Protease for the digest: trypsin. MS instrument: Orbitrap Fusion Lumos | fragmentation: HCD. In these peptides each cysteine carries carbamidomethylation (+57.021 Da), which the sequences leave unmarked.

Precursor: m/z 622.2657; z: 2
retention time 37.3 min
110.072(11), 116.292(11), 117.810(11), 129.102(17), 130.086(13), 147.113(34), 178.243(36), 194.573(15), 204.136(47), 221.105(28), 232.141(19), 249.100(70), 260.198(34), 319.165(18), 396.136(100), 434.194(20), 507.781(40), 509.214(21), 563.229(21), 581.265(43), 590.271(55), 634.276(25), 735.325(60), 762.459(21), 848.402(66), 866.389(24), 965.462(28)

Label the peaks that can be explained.
110.07 [imm H] | 129.10 [y1-H2O] | 130.09 [y1-NH3] | 147.11 [y1] | 204.14 [y2] | 221.11 [a2] | 249.10 [b2] | 319.17 [y3] | 396.14 [b3] | 434.19 [y4] | 509.21 [b4] | 563.23 [y5] | 590.27 [precursor-CH4SO++] | 634.28 [y6] | 735.33 [y7] | 848.40 [y8]

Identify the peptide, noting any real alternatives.
(-17.03)-QHM(+15.99)LTAEDDGK - 99%